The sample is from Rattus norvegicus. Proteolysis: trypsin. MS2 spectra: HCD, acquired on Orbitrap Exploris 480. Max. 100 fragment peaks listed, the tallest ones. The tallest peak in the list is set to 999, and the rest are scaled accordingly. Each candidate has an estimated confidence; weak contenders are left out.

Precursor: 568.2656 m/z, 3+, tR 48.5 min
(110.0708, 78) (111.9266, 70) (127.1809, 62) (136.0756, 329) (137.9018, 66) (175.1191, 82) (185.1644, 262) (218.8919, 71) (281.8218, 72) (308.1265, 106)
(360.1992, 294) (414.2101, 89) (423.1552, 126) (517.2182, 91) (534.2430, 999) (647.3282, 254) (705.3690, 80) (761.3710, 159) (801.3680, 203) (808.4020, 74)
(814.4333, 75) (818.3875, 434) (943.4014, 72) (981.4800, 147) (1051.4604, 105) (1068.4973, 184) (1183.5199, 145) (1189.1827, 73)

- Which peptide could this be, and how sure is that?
  LVSGYDSYGNIC(+71.04)GQR (prob. 90%)

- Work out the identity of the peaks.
  y1: 175.1191
y3: 360.1992
y4: 534.2430
y5: 647.3282
y6: 761.3710
y7: 818.3875
y9: 1068.4973
y10: 1183.5199
y4-NH3: 517.2182
y7-NH3: 801.3680
y9-NH3: 1051.4604
a2: 185.1644
internal SGY: 308.1265
imm. Y: 136.0756

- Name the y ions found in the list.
  y1, y3, y4, y5, y6, y7, y9 and y10.

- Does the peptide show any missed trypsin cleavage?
  No, none.

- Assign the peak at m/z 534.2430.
  mz=534.2430; ion=y4; description=the last 4 residues (CGQR), charge 1+